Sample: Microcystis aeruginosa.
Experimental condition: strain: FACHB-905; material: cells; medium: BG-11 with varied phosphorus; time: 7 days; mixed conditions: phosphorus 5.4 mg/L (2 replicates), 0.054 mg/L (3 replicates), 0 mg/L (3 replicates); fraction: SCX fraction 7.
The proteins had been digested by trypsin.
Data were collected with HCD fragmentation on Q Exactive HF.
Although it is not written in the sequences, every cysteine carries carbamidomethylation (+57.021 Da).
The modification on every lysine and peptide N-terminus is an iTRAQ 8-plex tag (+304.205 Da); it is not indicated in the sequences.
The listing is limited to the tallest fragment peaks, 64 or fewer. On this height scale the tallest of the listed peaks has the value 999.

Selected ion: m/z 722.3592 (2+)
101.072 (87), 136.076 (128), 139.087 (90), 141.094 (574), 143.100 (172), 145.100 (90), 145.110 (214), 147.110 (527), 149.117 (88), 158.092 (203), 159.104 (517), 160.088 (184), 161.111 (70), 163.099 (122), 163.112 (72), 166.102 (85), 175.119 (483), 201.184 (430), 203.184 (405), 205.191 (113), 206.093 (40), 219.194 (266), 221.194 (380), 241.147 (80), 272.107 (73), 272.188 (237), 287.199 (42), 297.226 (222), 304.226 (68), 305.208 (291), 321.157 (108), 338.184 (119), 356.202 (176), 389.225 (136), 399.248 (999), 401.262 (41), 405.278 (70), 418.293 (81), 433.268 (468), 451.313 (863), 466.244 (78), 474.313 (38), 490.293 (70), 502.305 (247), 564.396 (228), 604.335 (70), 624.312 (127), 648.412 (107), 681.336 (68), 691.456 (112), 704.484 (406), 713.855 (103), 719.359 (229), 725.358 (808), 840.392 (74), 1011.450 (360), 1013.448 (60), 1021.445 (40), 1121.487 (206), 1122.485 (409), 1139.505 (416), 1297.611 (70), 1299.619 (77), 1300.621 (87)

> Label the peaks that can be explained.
{"175.119": "y1", "338.184": "y2", "466.244": "y3", "624.312": "y5", "725.358": "y6", "840.392": "y7", "1011.450": "y9", "433.268": "b1", "490.293": "b2", "604.335": "b3", "719.359": "b4", "158.092": "y1-NH3", "321.157": "y2-NH3", "405.278": "a1", "713.855": "precursor-NH3^2+", "101.072": "immonium Q", "136.076": "immonium Y"}

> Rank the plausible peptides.
QGNDTGTQYR
Match confidence: near certain, 99%

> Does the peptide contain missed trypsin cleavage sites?
The peptide contains none.

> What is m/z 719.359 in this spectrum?
The peak at m/z 719.359 is b4: the first 4 residues (QGND), charge 1+.

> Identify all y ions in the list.
y1, y2, y3, y5, y6, y7 and y9.

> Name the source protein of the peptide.
Peptide methionine sulfoxide reductase MsrA (msrA, B0JW73), residues 131 to 140.